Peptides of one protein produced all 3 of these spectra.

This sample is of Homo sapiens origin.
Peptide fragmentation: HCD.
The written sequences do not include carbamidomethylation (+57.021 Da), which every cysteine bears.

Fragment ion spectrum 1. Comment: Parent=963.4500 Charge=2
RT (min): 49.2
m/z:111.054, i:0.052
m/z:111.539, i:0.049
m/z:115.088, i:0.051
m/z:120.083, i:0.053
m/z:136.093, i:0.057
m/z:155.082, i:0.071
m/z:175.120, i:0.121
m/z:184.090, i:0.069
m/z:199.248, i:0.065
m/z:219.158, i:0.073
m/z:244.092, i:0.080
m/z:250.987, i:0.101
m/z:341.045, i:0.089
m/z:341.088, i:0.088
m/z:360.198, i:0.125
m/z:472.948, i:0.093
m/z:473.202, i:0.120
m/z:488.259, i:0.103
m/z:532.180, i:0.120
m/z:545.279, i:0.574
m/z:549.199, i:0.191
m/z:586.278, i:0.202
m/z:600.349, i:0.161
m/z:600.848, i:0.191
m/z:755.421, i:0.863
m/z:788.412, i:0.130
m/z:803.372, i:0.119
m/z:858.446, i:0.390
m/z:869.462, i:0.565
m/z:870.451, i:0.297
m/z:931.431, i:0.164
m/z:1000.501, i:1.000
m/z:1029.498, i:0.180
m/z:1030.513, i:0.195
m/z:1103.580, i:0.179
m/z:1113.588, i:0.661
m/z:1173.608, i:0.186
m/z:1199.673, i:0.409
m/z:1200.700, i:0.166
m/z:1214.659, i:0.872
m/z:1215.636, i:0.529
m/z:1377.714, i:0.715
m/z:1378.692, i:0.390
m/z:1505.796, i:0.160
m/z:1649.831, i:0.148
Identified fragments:
mz,ion
175.120,y1
360.198,y4
488.259,y5
545.279,y6
755.421,y8
869.462,y9
1000.501,y10
1113.588,y11
1377.714,y13
549.199,b5
803.372,y15-NH3++
532.180,b5-NH3
244.092,internal-EN
Shortlist:
- SSENMYTIMNPIGQGAGR	near certain

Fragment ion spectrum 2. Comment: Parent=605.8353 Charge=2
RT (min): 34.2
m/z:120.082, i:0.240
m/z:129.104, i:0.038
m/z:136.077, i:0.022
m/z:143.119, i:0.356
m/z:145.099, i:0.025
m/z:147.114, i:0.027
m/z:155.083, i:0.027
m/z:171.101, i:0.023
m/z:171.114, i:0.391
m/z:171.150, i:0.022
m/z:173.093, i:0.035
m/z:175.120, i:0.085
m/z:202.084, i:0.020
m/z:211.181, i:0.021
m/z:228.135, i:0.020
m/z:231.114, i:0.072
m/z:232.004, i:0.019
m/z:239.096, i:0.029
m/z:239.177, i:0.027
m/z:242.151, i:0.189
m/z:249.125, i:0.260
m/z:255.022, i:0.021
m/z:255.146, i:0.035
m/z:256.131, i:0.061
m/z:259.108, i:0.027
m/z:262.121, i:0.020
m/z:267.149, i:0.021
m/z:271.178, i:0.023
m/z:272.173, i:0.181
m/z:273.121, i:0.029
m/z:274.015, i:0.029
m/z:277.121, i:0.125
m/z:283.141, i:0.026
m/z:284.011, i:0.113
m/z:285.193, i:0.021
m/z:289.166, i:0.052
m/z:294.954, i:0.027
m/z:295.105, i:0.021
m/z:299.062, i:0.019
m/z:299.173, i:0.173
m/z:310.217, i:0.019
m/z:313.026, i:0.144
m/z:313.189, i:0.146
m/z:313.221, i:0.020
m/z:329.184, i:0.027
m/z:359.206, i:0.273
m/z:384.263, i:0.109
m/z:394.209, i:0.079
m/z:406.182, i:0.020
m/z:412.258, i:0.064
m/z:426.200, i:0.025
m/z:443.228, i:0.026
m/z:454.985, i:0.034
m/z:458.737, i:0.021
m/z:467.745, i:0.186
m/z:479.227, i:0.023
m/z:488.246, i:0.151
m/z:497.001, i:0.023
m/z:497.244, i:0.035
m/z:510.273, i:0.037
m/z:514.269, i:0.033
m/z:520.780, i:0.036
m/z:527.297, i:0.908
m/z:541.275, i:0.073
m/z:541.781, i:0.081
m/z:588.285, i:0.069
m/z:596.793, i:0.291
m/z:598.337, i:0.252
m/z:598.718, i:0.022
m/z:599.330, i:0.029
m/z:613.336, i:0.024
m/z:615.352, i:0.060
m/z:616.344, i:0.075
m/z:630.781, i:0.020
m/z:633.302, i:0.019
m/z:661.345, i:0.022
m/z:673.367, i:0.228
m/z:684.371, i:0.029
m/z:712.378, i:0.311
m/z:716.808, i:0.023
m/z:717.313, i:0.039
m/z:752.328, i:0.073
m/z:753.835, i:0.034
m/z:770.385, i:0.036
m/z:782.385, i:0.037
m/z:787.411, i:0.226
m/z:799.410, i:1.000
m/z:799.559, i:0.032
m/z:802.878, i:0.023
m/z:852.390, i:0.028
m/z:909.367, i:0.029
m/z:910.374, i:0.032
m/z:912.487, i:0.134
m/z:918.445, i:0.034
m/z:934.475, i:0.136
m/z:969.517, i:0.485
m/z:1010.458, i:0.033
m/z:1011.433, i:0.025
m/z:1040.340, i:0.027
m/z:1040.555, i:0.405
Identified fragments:
mz,ion
175.120,y1
272.173,y2
527.297,y5
598.337,y6
712.378,y7
799.410,y8
912.487,y9
969.517,y10
1040.555,y11
520.780,y11++
171.114,b2
242.151,b3
299.173,b4
412.258,b5
613.336,b7
684.371,b8
255.146,y2-NH3
510.273,y5-NH3
782.385,y8-NH3
143.119,a2
271.178,a4
384.263,a5
155.083,internal-PG
202.084,internal-SN
228.135,internal-VAG
256.131,internal-PGT
273.121,internal-SNA
283.141,internal-NAP
329.184,internal-AGLS
Shortlist:
- AVAGLSNAPGTPR	near certain

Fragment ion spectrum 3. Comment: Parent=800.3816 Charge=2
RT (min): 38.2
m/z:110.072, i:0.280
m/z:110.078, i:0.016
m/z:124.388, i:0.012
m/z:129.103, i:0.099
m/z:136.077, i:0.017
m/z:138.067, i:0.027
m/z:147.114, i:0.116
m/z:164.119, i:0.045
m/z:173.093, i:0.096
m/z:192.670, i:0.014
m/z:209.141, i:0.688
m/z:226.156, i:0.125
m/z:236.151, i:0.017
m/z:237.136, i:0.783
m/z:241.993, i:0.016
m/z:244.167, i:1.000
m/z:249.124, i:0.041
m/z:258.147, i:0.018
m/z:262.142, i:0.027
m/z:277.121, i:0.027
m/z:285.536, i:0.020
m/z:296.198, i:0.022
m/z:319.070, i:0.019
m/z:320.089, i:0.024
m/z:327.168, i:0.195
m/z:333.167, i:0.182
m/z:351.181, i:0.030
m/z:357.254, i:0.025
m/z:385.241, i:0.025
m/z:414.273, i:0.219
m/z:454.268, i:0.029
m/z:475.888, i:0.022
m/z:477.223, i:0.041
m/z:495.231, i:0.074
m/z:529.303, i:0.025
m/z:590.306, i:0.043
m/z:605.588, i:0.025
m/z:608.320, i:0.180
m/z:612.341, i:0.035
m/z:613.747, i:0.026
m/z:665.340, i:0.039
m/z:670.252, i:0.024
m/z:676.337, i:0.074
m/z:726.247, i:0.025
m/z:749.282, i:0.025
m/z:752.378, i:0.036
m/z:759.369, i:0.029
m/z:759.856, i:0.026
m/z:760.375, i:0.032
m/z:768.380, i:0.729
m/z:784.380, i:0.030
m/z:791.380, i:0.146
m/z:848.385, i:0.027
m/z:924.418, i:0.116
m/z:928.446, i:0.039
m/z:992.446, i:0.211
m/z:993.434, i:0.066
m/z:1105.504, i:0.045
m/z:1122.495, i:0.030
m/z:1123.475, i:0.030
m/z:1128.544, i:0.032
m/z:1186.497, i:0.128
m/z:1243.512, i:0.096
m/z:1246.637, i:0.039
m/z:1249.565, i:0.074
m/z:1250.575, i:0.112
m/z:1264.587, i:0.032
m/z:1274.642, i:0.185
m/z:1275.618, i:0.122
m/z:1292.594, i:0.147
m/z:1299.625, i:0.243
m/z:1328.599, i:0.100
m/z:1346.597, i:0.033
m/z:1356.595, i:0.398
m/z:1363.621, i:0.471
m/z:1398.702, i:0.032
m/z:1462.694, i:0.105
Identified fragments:
mz,ion
147.114,y1
244.167,y2
357.254,y3
414.273,y4
529.303,y5
676.337,y6
848.385,y8
992.446,y10
1249.565,y13
1363.621,y14
1462.694,y15
237.136,b2
351.181,b3
495.231,b5
608.320,b6
665.340,b7
752.378,b8
924.418,b10
1186.497,b12
1243.512,b13
1356.595,b14
129.103,y1-H2O
226.156,y2-H2O
612.341,y6-CH4SO
928.446,y10-CH4SO
1299.625,y14-CH4SO
1346.597,y14-NH3
1398.702,y15-CH4SO
333.167,b3-H2O
477.223,b5-H2O
590.306,b6-H2O
1122.495,b12-CH4SO
613.747,b13-NH3++
1292.594,b14-CH4SO
209.141,a2
1328.599,a14
768.380,p-CH4SO++
791.380,p-H2O++
258.147,internal-GSL
110.072,immonium H
1250.575,y13 isotope
Shortlist:
- HVNGSLGSGDM(ox)DGLPK	near certain

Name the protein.
Single-stranded DNA-binding protein 4 (SSBP4, Q9BWG4).

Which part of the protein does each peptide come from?
SSENMYTIMNPIGQGAGR (285-302), HVNGSLGSGDMDGLPK (325-340), AVAGLSNAPGTPR (345-357).

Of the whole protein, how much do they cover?
The protein has 385 residues and they cover 47 of them (12%).